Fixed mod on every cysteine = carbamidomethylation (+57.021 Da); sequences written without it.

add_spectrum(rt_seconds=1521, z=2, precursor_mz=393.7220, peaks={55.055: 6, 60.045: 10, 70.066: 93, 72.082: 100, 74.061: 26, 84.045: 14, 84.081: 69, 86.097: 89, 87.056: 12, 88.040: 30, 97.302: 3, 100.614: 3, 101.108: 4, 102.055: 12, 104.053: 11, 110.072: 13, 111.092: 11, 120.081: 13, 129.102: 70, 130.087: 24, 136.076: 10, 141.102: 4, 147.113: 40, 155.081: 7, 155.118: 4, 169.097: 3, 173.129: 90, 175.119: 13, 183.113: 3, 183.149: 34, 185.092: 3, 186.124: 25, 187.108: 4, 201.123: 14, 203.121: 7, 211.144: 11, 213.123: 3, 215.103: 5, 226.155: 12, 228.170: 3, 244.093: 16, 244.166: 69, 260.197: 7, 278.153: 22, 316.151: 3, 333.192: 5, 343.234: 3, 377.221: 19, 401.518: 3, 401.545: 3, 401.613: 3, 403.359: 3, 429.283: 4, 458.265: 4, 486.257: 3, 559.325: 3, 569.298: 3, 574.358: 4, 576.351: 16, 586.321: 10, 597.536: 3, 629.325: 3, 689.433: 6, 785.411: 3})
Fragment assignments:
y1 +K: 147.113
y2 +P: 244.166
y3 +V: 343.234
y5 +DQ: 586.321
b2 +SL: 201.123
b3 +D: 316.151
y1-H2O: 129.102
y1-NH3: 130.087
y2-H2O: 226.155
y5-NH3: 569.298
b2-H2O: 183.113
a1: 60.045
a2: 173.129
int DQ: 244.093
imm P: 70.066
imm V: 72.082
imm Q-NH3: 84.045
imm K-NH3: 84.081
imm L/I: 86.097
imm D: 88.040
imm K: 101.108
Match: SLDQVPK
Probability: 99%
Theoretical neutral mass: 785.4283 Da; Error: +1.4 ppm; Explained intensity: 68%; Backbone bonds with an ion: 5 of 6; Precursor neutral mass: 785.429 Da

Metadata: Taxonomy: Schistosoma mansoni. Conditions of this sample: material: esophageal fragment; time: adult, 45 days after mouse infection. Proteins were digested with trypsin.